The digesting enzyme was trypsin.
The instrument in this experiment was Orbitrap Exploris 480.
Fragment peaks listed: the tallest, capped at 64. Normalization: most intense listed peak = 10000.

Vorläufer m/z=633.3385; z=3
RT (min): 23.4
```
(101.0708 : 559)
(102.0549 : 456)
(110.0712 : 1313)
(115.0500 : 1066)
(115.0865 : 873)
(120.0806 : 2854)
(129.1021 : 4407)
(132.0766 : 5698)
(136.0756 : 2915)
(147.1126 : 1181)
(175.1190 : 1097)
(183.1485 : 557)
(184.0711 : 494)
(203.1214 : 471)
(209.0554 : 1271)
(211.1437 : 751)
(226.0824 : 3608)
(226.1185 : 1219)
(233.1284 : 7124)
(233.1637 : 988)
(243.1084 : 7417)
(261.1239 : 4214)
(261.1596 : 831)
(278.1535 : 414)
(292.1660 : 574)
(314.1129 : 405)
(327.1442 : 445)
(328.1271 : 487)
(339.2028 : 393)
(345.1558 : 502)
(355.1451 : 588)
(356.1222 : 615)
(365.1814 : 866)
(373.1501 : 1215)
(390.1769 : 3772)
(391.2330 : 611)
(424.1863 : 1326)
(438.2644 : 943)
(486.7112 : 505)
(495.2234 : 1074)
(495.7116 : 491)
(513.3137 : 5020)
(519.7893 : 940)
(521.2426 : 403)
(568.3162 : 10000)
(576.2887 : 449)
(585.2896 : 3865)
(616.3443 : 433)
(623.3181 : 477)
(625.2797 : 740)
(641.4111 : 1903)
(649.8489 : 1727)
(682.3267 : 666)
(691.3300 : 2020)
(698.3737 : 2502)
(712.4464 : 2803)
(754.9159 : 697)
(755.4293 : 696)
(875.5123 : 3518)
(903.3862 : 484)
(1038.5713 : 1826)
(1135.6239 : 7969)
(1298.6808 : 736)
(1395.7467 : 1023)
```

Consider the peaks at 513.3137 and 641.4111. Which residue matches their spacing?
Difference 128.0974, in line with lysine (K) (residue mass 128.0950).

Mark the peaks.
175.12 -> y1 +R | 513.31 -> y5 | 641.41 -> y6 +K | 712.45 -> y7 +A | 875.51 -> y8 +Y | 1038.57 -> y9 +Y | 519.79 -> y9^2+ | 1135.62 -> y10 +P | 568.32 -> y10^2+ | 1298.68 -> y11 +Y | 649.85 -> y11^2+ | 1395.75 -> y12 +P | 698.37 -> y12^2+ | 754.92 -> y13^2+ +L | 243.11 -> b2 +NQ | 390.18 -> b3 +F | 226.08 -> b2-NH3 | 373.15 -> b3-NH3 | 183.15 -> int(LP-CO) | 211.14 -> int(LP) | 233.13 -> int(PY-CO) | 233.16 -> int(FL-CO) | 261.12 -> int(PY) | 261.16 -> int(FL) | 339.20 -> int(PAAV) | 424.19 -> int(YPY) | 495.22 -> int(PYYA) | 521.24 -> int(PYPY) | 623.32 -> int(PYYAK) | 101.07 -> imm(Q) | 120.08 -> imm(F) | 136.08 -> imm(Y)

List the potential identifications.
NQFLPYPYYAKPAAVR (99%)

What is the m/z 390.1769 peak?
The ion b3 gives the peak at m/z 390.1769; it corresponds to the first 3 residues (NQF), charge 1+.

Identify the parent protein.
Kappa-casein (CSN3, P02668, Bos taurus), residues 74 to 89.

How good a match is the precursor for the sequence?
That is an error of +2.6 ppm, since the calculated m/z is 633.3368.

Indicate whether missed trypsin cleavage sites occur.
No missed sites.